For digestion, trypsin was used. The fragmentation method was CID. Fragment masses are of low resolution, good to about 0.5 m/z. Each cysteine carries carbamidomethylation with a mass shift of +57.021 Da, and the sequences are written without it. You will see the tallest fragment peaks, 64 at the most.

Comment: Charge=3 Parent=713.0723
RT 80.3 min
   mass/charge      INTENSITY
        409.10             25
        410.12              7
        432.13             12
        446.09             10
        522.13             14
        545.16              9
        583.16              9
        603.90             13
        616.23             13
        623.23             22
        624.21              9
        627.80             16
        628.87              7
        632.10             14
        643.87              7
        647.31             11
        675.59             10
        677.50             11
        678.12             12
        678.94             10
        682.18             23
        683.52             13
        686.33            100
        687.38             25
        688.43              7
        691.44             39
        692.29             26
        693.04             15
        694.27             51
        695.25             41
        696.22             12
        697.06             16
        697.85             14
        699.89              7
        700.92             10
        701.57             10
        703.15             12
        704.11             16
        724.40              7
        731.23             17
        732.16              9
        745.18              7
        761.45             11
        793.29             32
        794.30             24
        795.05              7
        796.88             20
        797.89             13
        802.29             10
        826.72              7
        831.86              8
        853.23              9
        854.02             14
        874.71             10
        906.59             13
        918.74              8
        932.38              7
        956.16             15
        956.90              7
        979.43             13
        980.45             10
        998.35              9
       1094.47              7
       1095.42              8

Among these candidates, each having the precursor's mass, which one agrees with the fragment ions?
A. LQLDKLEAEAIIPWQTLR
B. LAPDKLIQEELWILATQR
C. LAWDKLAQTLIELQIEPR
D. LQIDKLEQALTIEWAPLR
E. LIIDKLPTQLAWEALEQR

Answer: E, LIIDKLPTQLAWEALEQR.

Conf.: 99%
Peak annotations: 432.13 -> y3; 545.16 -> y4; 603.90 -> b11++; 616.23 -> y5; 697.06 -> b12++; 761.45 -> b13++; 793.29 -> b7; 796.88 -> b14++; 956.16 -> y16++